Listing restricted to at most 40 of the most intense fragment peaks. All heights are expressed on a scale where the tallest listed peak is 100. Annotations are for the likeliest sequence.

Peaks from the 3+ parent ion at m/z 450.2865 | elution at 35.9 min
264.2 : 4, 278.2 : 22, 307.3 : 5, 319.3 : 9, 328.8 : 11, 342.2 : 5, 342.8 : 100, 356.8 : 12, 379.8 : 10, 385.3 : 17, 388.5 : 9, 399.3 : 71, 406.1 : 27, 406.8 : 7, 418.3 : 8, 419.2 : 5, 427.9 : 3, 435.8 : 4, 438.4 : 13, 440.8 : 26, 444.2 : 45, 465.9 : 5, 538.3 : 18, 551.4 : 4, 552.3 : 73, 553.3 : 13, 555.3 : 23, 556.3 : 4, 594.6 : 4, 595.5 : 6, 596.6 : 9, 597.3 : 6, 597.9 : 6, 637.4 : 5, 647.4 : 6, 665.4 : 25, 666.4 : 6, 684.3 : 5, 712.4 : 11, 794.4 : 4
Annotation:
m/z 319.3: y3^2+
m/z 356.8: b4^2+
m/z 406.1: b5^2+
m/z 440.8: b6-H2O^2+
m/z 444.2: parent-H2O^3+
m/z 465.9: y6^2+
m/z 538.3: y2
m/z 637.4: y3
m/z 712.4: b4
m/z 794.4: b5-NH3
Peptide matches:
1) [+304.2071]-NPPVVSK[+304.2071] [0.90]
PTMs: a TMTpro tag on the N-terminus and a TMTpro tag on K7
Mass error: +0.4 ppm
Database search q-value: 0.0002
Taxon: Homo sapiens

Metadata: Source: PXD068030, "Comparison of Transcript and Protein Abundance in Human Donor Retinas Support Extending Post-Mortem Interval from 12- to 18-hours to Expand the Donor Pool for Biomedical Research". The sample was obtained from Homo sapiens. Protease for the digest: trypsin. Instrument = Orbitrap Eclipse; fragmentation = CID. Fragments were measured at unit resolution, so match them within 0.5 m/z.